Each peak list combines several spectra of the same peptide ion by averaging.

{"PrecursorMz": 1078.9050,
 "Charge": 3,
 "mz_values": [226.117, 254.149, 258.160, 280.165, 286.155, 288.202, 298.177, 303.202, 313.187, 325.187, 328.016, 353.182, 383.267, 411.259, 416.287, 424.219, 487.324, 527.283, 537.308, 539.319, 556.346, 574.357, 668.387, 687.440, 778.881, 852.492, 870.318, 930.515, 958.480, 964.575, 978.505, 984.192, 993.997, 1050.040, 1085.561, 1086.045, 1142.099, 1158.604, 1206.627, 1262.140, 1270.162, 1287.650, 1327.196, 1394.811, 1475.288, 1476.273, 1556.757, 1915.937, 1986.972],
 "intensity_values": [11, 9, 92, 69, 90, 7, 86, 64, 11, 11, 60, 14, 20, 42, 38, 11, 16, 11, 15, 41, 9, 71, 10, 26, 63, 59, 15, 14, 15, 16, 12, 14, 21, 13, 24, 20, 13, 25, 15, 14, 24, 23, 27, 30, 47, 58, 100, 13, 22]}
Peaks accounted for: 303.20 is y3 | 416.29 is y4 | 487.32 is y5 | 574.36 is y6 | 687.44 is y7 | 930.52 is y9 | 1158.60 is y11 | 1287.65 is y12 | 1556.76 is y15 | 778.88 is y15^2 | 1050.04 is y20^2 | 1085.56 is y21^2 | 1142.10 is y22^2 | 1270.16 is y24^2 | 1475.29 is y28^2 | 286.16 is b2 | 556.35 is y6-18 | 258.16 is a2 | 280.17 is internal PSI-18 | 298.18 is internal PSI | 313.19 is internal QIA | 411.26 is internal PSIL | 539.32 is internal PSILQ | 1086.05 is y21^2 isotope
Proposed peptide: VWPSILQQIAIAKTEPGDENNQDISALVGK
Assignment confidence: strong, 90%
Not ruled out: n/a
Modified residues: none
Molecular formula: C143H232N38O47
Calculated mass: 3233.6932 Da
From protein: Serine/threonine kinase YeaG (yeaG, P0ACY3)
Species: Escherichia coli
Order taken from the database: V1-W2, P3-L6, I11-E15, P16-D18, Q22-D23, V28-K30

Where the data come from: Sample source (organism): Escherichia coli. Tandem mass spectra were obtained by HCD.